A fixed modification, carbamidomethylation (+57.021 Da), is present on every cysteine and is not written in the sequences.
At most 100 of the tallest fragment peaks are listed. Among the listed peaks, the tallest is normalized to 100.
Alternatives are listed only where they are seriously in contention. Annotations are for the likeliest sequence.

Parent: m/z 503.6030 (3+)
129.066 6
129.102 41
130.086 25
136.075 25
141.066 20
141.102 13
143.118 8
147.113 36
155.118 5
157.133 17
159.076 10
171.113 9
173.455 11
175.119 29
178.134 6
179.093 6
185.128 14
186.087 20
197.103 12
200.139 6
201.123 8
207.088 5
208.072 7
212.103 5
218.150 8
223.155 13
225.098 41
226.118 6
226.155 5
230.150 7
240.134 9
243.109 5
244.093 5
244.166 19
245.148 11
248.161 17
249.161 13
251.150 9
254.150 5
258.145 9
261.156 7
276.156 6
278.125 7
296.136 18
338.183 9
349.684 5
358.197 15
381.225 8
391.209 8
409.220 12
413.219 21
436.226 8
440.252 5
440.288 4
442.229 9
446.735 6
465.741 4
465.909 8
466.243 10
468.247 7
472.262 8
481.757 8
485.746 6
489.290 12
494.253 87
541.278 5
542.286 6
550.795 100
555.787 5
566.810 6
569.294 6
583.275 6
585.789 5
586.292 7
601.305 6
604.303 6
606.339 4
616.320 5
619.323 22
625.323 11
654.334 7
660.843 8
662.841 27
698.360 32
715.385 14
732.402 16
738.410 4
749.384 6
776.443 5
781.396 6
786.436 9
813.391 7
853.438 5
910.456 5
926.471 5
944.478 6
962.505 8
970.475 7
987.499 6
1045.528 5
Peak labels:
| m/z | ion |
|---|---|
| 175.119 | y1 +R |
| 489.290 | y4 +TGR |
| 245.148 | y4²⁺ |
| 715.385 | y6 +PE |
| 358.197 | y6²⁺ |
| 465.741 | y8²⁺ +TN |
| 987.499 | y9 +G |
| 494.253 | y9²⁺ |
| 550.795 | y10²⁺ +I |
| 619.323 | y11²⁺ +H |
| 413.219 | y11³⁺ |
| 662.841 | y12²⁺ +S |
| 442.229 | y12³⁺ |
| 698.360 | y13²⁺ +A |
| 465.909 | y13³⁺ |
| 185.128 | b2 +IA |
| 409.220 | b4 +SH |
| 472.262 | y4-NH3 |
| 601.305 | y5-NH3 |
| 349.684 | y6-NH3²⁺ |
| 970.475 | y9-NH3 |
| 542.286 | y10-NH3²⁺ |
| 254.150 | b3-H2O |
| 391.209 | b4-H2O |
| 157.133 | a2 |
| 244.166 | a3 |
| 381.225 | a4 |
| 278.125 | ASH-H2O internal |
| 296.136 | ASH internal |
| 338.183 | SHI internal |
| 541.278 | PETGR internal |
| 466.243 | y13³⁺ M+1 |
Interpretation: IASHIGTNPETGRR
ID confidence: 0.99
Modifications: none | Calculated monoisotopic mass: 1507.7855 Da | Error: +1.1 ppm | Bonds covered: 9 of 13 | Protein: 3-oxoacid CoA-transferase, A subunit (ctfA, D5RCS0) | Organism: Fusobacterium nucleatum | Residues whose order the peaks leave open: T7-N8, P9-E10, T11-R13

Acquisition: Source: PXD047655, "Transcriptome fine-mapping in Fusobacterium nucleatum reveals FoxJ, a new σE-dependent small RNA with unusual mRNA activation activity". Organism of origin: Fusobacterium nucleatum subsp. nucleatum ATCC 23726. Sample conditions: strain: ATCC 23726; material: cells; genome: NZ_CP028109.1. Digest: trypsin. The measurements used Orbitrap Fusion as the mass spectrometer and HCD for fragmentation.